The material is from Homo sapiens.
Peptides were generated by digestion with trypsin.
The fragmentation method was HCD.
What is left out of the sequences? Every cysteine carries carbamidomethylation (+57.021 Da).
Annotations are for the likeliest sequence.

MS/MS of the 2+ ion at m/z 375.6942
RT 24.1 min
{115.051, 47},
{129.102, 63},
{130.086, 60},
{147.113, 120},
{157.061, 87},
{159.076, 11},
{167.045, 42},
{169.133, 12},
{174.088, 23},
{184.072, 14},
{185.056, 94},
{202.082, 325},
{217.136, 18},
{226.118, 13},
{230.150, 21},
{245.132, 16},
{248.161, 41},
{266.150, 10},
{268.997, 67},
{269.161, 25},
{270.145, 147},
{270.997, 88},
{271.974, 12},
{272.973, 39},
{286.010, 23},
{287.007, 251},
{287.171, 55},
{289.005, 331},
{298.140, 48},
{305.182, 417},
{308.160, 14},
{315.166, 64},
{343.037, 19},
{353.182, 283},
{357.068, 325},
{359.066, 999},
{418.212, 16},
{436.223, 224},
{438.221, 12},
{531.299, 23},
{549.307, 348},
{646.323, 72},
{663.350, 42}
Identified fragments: 147.113 y1, 248.161 y2, 305.182 y3, 436.223 y4, 549.307 y5, 663.350 y6, 202.082 b2, 315.166 b3, 129.102 y1-H2O, 130.086 y1-NH3, 230.150 y2-H2O, 418.212 y4-H2O, 531.299 y5-H2O, 266.150 y5-H2O++, 646.323 y6-NH3, 184.072 b2-H2O, 185.056 b2-NH3, 298.140 b3-NH3, 174.088 a2, 287.171 a3, 159.076 internal GT, 217.136 internal LM-CO, 245.132 internal LM
Top candidate: SNLMGTK, probability 0.99
Error: -0.4 ppm
Intensity explained: 43%
Bonds covered: 6 of 6
Observed mass: 749.374 Da